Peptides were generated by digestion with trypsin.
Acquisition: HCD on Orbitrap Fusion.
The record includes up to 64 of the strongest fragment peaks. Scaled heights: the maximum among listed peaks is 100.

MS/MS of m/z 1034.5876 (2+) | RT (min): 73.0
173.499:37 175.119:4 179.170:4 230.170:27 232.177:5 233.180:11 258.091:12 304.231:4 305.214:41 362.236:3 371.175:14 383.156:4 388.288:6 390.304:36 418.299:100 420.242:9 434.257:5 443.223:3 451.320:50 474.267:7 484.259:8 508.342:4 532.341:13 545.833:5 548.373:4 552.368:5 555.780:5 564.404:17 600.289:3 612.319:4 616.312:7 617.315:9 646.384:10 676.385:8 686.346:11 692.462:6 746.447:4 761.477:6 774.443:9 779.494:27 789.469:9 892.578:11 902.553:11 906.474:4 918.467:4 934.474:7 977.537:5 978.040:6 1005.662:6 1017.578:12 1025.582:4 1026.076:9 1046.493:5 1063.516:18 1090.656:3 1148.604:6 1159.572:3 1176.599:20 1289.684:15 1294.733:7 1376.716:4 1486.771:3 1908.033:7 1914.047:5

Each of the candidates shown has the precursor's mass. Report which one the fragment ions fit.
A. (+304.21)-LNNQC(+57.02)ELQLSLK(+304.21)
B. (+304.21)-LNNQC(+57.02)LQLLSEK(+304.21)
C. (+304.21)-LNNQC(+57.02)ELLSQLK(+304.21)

Choose C, (+304.21)-LNNQC(+57.02)ELLSQLK(+304.21).

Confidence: 99%
Marked peaks: 305.214: cleaved tag, 390.304: a1, 418.299: b1, 451.320: y1, 532.341: b2, 564.404: y2, 646.384: b3, 692.462: y3, 746.447: a4, 761.477: y4-H2O, 774.443: b4, 779.494: y4, 892.578: y5, 906.474: a5, 934.474: b5, 1005.662: y6, 1025.582: prec-H2O^2+, 1026.076: prec-NH3^2+, 1046.493: b6-NH3, 1063.516: b6, 1148.604: a7, 1159.572: b7-NH3, 1176.599: b7, 1289.684: b8, 1294.733: y8, 1376.716: b9, 1486.771: b10-H2O